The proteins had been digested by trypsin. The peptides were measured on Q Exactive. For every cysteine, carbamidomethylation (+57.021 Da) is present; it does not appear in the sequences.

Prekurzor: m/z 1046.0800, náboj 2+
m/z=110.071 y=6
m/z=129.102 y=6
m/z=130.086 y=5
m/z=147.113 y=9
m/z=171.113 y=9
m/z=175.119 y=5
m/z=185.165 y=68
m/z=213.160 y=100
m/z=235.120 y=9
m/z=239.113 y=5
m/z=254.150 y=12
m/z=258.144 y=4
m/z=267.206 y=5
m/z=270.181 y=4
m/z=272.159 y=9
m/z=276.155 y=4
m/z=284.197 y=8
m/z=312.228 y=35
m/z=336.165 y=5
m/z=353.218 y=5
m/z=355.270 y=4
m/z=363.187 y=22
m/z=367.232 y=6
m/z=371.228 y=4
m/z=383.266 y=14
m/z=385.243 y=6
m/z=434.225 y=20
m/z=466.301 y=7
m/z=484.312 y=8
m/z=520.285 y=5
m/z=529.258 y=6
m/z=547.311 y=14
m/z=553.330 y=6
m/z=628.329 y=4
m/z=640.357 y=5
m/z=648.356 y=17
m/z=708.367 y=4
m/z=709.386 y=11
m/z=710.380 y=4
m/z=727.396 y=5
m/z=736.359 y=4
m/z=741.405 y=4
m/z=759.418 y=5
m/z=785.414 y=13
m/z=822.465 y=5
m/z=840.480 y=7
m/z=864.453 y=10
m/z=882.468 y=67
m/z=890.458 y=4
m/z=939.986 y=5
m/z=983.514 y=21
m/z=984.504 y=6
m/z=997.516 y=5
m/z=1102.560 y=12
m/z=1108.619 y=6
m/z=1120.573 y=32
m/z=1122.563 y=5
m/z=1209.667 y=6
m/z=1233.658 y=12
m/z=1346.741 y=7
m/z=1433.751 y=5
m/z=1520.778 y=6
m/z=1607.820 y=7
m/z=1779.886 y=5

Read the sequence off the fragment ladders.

The precursor m/z of 1046.0800 at charge 2+ translates to a neutral mass of 2090.145 Da.

Start at 19.018 (water plus a proton) and follow the y series from the C-terminus:
y1 147.113: +128.095 = K
y2 276.155: +129.042 = E
y3 363.187: +87.032 = S
y4 434.225: +71.038 = A
y5 547.311: +113.086 = L/I
y6 648.356: +101.045 = T
y7 785.414: +137.058 = H
y8 882.468: +97.054 = P
y9 983.514: +101.046 = T
y10 1120.573: +137.059 = H
y11 1233.658: +113.085 = L/I
y12 1346.741: +113.083 = L/I
y? 1607.820: +261.079 = perhaps C(+57.02) + T, or M(+15.99) + N (order unknown)
From the last y ion up to MH+: 483.33 = an unread stretch

b ladder, read from the N-terminal end, beginning with a proton (1.007):
b2 213.160: +212.153 = perhaps L/I + V (order unknown)
b3 312.228: +99.068 = V
b4 383.266: +71.038 = A
b5 484.312: +101.046 = T
b? 1108.619: +624.307 = an unread stretch
b? 1209.667: +101.048 = T

Putting the steps together: <212.153>VAT<261.079>LLHTPHTLASEK. This is not a full sequence. Leu and Ile weigh the same, so both are written L.

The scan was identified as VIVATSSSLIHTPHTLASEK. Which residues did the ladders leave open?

VI accounts for the 212.153 gap (calc. 212.152).
SSS accounts for the 261.079 gap (calc. 261.096).
Total: 2090.137 Da calculated, 2090.145 Da from the precursor.

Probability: 99%
Matched peaks:
* 147.113 = y1
* 276.155 = y2
* 363.187 = y3
* 434.225 = y4
* 547.311 = y5
* 648.356 = y6
* 785.414 = y7
* 882.468 = y8
* 983.514 = y9
* 1120.573 = y10
* 1233.658 = y11
* 1346.741 = y12
* 1433.751 = y13
* 1607.820 = y15
* 890.458 = y17^2+
* 939.986 = y18^2+
* 213.160 = b2
* 312.228 = b3
* 383.266 = b4
* 484.312 = b5
* 1108.619 = b11
* 1209.667 = b12
* 129.102 = y1-H2O
* 130.086 = y1-NH3
* 258.144 = y2-H2O
* 864.453 = y8-H2O
* 1102.560 = y10-H2O
* 466.301 = b5-H2O
* 553.330 = b6-H2O
* 640.357 = b7-H2O
* 727.396 = b8-H2O
* 840.480 = b9-H2O
* 185.165 = a2
* 355.270 = a4
* 171.113 = int(VA)
* 235.120 = int(PH)
* 239.113 = int(HT)
* 254.150 = int(VAT-H2O)
* 272.159 = int(VAT)
* 284.197 = int(IVA)
* 336.165 = int(HTP)
* 385.243 = int(IVAT)
* 520.285 = int(PHTLA)
* 110.071 = Imm-H